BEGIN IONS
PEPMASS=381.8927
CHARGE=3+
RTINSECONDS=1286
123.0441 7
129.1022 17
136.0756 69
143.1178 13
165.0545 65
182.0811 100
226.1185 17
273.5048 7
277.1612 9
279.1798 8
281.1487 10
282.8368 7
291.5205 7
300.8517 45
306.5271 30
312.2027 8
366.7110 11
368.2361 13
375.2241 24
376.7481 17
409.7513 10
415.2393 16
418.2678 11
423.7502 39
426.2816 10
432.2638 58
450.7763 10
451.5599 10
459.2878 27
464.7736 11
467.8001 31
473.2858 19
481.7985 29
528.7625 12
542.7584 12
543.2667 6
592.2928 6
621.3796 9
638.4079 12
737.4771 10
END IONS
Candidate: KGRPKAPQVY 0.90
Formula: C52H86N16O13
Calculated monoisotopic mass: 1142.6560 Da
Backbone bonds with an ion: 4 of 9
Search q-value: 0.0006
Stretches of unproven order: K1-A6
Labelled peaks: y1 182.0811, y2 281.1487, b6 638.4079, b7++ 368.2361, b8++ 432.2638, b9++ 481.7985, b6-NH3 621.3796, b8-NH3++ 423.7502, b9-NH3++ 473.2858, int PQ 226.1185, imm Y 136.0756

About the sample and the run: The sample originates from Homo sapiens. Conditions of this sample: strain: HEK 293T; extract: chymotrypsin digest. The digesting enzyme was chymotrypsin. Instrument: Q Exactive; fragmentation: HCD.